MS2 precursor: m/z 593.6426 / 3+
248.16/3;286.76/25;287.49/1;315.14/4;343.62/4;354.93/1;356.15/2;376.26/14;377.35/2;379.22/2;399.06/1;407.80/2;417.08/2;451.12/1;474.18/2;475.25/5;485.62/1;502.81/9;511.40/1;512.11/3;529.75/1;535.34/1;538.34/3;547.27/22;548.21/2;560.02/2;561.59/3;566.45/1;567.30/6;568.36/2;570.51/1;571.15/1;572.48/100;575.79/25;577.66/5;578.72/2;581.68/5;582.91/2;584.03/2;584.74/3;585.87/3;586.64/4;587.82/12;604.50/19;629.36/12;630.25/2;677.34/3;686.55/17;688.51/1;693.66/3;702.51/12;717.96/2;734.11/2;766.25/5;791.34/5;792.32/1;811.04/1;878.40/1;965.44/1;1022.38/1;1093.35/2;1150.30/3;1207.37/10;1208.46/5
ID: (tmt)-MNDSNSSGAGGPVK(tmt) [0.99]
PTMs: a TMT 6/10/11-plex tag on the N-terminus and a TMT 6/10/11-plex tag on K14
Theoretical neutral mass: 1777.9034 Da
Protein match: Ras-related protein Rab-8B (Rab8b, P61028)
Organism: Mus musculus
What each peak is: y3++ 286.76 | y4++ 315.14 | y5++ 343.62 | y1+ 376.26 | y1+ iso1 377.35 | y7++ 407.80 | b8-H2O++ 502.81 | b9-H2O++ 538.34 | b9++ 547.27 | y3+ 572.48 | b10++ 575.79 | precursor-H2O+++ 587.82 | b11++ 604.50 | y4+ 629.36 | y4+ iso1 630.25 | b4+ 677.34 | y5+ 686.55 | b13++ 702.51 | b5+ 791.34 | b5+ iso1 792.32 | b9+ 1093.35 | b10+ 1150.30 | b11+ 1207.37 | b11+ iso1 1208.46

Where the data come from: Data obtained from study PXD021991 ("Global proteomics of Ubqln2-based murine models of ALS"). The study's record names Homo sapiens and Mus musculus. Experimental condition: material: hippocampus; tmt channels: Ubqln2 knockout and wild type littermates mixed; method: TMT10-plex SPS-MS3, Orbitrap Fusion; fraction: 3. Digestion was done with trypsin. Fragmentation method: CID. Fragments were measured at unit resolution, so match them within 0.5 m/z.